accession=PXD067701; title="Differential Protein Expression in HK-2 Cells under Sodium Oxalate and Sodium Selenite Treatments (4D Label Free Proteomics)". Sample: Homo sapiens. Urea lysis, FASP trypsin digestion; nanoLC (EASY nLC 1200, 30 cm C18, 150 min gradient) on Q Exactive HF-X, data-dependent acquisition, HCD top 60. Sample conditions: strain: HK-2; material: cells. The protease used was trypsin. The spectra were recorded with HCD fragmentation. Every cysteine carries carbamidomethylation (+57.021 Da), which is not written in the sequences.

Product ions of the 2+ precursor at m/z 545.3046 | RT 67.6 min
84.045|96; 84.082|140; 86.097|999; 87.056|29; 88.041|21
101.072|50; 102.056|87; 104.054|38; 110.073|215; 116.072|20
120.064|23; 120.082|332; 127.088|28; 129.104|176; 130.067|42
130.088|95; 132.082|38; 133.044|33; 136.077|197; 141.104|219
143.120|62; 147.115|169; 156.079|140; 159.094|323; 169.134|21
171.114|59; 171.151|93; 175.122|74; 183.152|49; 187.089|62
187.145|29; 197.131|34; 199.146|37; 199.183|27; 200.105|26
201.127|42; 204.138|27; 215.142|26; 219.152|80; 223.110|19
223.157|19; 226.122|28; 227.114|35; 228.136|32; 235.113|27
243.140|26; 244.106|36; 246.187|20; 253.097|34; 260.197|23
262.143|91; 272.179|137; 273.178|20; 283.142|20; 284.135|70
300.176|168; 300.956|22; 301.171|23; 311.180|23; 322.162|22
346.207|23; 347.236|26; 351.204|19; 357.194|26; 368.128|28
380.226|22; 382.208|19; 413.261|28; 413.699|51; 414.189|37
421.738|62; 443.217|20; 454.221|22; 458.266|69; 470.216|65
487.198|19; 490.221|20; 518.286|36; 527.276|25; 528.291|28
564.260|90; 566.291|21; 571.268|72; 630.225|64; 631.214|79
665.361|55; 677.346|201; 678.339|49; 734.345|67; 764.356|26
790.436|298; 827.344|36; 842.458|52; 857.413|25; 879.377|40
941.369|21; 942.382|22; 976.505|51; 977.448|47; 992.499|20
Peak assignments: 175.122 [y1 +R]; 564.260 [y5]; 677.346 [y6 +L]; 790.436 [y7 +L]; 976.505 [y8 +W]; 300.176 [b2 +IW]; 413.261 [b3 +L]; 272.179 [a2]; 86.097 [Imm-L/I]; 133.044 [Imm-C(cam)]; 159.094 [Imm-W]
Best hit: IWLLCTGAR, probability 98%
PTMs: only the fixed ones
Chemical formula: C49H80N14O12S
Mass error: +13.4 ppm
Matched intensity: 34%
Backbone bonds with an ion: 5 of 8
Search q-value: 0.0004
From protein: Small ribosomal subunit protein uS7 (RPS5, P46782)
Position in protein: 151-159
Organism: Homo sapiens
Observed mass: 1088.595 Da
Order taken from the database: C5-A8